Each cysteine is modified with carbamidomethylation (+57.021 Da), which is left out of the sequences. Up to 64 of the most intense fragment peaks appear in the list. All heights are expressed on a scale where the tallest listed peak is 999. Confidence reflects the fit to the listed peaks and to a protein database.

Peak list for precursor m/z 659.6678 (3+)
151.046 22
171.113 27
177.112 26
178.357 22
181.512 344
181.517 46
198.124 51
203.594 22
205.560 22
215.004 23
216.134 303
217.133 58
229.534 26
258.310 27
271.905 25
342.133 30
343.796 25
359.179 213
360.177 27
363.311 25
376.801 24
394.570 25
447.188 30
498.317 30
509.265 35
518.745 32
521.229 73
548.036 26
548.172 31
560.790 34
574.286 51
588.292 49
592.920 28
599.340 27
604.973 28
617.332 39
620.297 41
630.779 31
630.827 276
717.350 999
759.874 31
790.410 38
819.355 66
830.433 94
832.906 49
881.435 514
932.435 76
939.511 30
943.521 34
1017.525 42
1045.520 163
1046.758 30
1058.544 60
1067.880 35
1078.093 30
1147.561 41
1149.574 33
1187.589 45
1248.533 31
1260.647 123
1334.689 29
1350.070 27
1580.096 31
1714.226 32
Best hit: SKPFSDKEDLLPVCWR
Certainty: 99%
Also possible: -
Chemical formula: C89H137N23O26S | Bond coverage: 9 of 15 | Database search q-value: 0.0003 | Source protein: Intraflagellar transport protein 122 homolog (IFT122, H9CTG6) | Residues: 997-1012 | Taxon: Chlamydomonas reinhardtii | Observed mass: 1975.982 Da | Order not shown by the fragments: S1-K2, F4-K7, C14-R16
Fragment assignments:
b(2)-H2O	198.124
b(2)	216.134
y(5)^2	359.179
PFSD internal	447.188
y(3)	521.229
b(10)^2	574.286
y(4)	620.297
b(11)^2	630.827
y(5)	717.350
b(7)	790.410
y(6)	830.433
y(13)^2	832.906
y(14)^2	881.435
y(7)	943.521
y(8)	1058.544
b(10)	1147.561
y(9)	1187.589
b(11)	1260.647

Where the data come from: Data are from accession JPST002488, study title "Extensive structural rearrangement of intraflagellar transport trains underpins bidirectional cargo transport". Sample organism: Chlamydomonas reinhardtii. Sample details: strain: CC-4422 (dhc1b-3, mt+); genotype: dhc1b-3 temperature-sensitive dynein-2 heavy chain mutant; material: cilia; treatment: 34 °C for 10 hours, in situ DSSO cross-linking; medium: Tris-acetate-phosphate (TAP); extract: DSSO cross-linked peptides, size exclusion chromatography fraction; fraction: SEC B12. The protease here was trypsin. The mass spectrometer used for acquisition was Orbitrap Eclipse.